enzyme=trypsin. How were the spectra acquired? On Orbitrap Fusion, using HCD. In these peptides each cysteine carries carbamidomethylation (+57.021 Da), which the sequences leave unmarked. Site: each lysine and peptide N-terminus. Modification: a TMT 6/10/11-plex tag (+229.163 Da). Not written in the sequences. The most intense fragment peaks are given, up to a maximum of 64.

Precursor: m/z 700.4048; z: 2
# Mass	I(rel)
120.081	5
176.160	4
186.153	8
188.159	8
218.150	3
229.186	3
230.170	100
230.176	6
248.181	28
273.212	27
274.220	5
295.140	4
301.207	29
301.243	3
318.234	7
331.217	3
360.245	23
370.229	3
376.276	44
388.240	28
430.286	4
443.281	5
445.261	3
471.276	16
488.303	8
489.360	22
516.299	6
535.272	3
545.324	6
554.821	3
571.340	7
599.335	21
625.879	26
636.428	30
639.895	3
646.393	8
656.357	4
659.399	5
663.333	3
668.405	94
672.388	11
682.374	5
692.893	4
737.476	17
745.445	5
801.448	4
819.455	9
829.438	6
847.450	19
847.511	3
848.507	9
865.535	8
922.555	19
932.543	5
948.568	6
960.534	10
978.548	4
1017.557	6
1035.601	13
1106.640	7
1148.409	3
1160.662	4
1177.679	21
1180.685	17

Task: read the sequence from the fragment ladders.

Taking the precursor at m/z 700.4048 with its charge of 2+, we get a neutral mass of 1398.795 Da.

In the y series, reading runs from the C-terminus and begins at water plus a proton (19.018):
y1 376.276: +357.258 = K(+229.16)
y2 489.360: +113.084 = L/I
y3 636.428: +147.068 = F
y4 737.476: +101.048 = T
y5 865.535: +128.059 = Q
Mass difference, last y ion to MH+: 534.27 = a stretch of undetermined residues

The b ions, taken from the N-terminus, build up from a proton (1.007):
b1 301.207: +300.200 = A with the terminal +229.16
b2 388.240: +87.033 = S
b3 535.272: +147.032 = M(+15.99)
b4 663.333: +128.061 = Q

Matched peptide: ASM[Oxidation]QTFLK. Calculated mass: 1398.795 Da. The steps do not tell L from I, so the letters chosen there are not shown by the ladders.

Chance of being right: 99%
Matched peaks: 376.276: y1 | 489.360: y2 | 636.428: y3 | 737.476: y4 | 865.535: y5 | 301.207: b1 | 388.240: b2 | 535.272: b3 | 663.333: b4 | 848.507: y5-NH3 | 948.568: y6-CH4SO | 1035.601: y7-CH4SO | 370.229: b2-H2O | 471.276: b3-CH4SO | 599.335: b4-CH4SO | 847.450: b6-CH4SO | 960.534: b7-CH4SO | 273.212: a1 | 360.245: a2 | 668.405: precursor-CH4SO^2+ | 120.081: immonium F | 230.170: whole tag